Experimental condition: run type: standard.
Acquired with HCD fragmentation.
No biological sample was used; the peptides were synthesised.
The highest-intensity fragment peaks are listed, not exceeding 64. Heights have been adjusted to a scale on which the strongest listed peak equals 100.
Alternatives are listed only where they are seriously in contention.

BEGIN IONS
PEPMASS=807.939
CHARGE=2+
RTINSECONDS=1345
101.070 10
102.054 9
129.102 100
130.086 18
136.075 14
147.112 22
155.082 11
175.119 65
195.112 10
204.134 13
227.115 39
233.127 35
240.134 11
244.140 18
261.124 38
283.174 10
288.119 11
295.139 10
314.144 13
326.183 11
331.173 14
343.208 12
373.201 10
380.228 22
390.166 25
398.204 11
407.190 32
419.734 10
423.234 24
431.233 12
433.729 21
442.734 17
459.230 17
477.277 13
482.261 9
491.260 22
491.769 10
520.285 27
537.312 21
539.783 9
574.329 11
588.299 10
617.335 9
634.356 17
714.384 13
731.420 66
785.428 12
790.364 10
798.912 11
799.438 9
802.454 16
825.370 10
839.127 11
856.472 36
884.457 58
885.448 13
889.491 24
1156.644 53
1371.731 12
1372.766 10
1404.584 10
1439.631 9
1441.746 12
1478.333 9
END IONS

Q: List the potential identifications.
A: SRSQPGLSAPPPPPAR (almost certain, 99%)

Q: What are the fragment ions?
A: immonium Q = 101.070 | internal-PG = 155.082 | y1 = 175.119 | internal-PP = 195.112 | b2-NH3 = 227.115 | b2 = 244.140 | b3-NH3 = 314.144 | y3-NH3 = 326.183 | b3 = 331.173 | y3 = 343.208 | b8-H2O++ = 398.204 | y4-NH3 = 423.234 | a4 = 431.233 | b9-H2O++ = 433.729 | b9++ = 442.734 | b4 = 459.230 | b10-H2O++ = 482.261 | b10++ = 491.260 | y5-NH3 = 520.285 | y5 = 537.312 | b11++ = 539.783 | y6-NH3 = 617.335 | y6 = 634.356 | y7-NH3 = 714.384 | y7 = 731.420 | y8-NH3 = 785.428 | y8 = 802.454 | b9 = 884.457 | y9 = 889.491 | y12 = 1156.644 | y14 = 1371.731

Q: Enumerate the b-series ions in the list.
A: b2, b3, b4, b9, b10 and b11.

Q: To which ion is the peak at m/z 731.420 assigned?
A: The peak at m/z 731.420 is y7: the last 7 residues (PPPPPAR), charge 1+.

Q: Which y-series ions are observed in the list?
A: y1, y3, y5, y6, y7, y8, y9, y12 and y14.